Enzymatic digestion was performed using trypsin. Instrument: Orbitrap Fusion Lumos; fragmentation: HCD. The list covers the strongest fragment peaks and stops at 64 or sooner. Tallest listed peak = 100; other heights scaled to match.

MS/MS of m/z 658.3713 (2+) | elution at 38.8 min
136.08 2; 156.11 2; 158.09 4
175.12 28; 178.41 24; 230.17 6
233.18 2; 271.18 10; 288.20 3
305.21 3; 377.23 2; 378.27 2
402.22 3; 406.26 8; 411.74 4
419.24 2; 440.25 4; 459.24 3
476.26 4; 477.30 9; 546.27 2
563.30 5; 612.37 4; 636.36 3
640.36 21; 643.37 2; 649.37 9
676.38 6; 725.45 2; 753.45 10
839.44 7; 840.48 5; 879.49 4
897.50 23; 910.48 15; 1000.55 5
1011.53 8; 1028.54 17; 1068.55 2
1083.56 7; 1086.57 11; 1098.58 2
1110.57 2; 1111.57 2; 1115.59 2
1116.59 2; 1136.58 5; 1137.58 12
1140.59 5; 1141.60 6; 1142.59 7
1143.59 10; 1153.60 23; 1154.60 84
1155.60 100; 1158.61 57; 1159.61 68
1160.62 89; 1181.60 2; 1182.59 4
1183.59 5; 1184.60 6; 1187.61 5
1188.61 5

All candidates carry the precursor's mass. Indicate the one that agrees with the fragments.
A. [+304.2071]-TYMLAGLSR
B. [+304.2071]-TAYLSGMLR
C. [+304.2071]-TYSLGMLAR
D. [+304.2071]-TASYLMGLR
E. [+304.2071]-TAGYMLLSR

Answer: B
A count of matched b and y ions gives 3 for A, 15 for B, 3 for C, 9 for D and 5 for E.

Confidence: 99%
Marked peaks:
136.08 → immonium Y
158.09 → y1-NH3
175.12 → y1
271.18 → y2-NH3
288.20 → y2
305.21 → cleaved tag
378.27 → a1
402.22 → y3-NH3
406.26 → b1
419.24 → y3
459.24 → y4-NH3
476.26 → y4
477.30 → b2
546.27 → y5-NH3
563.30 → y5
612.37 → a3
640.36 → b3
649.37 → precursor-H2O++
676.38 → y6
725.45 → a4
753.45 → b4
839.44 → y7
840.48 → b5
879.49 → b6-H2O
897.50 → b6
910.48 → y8
1000.55 → a7
1028.54 → b7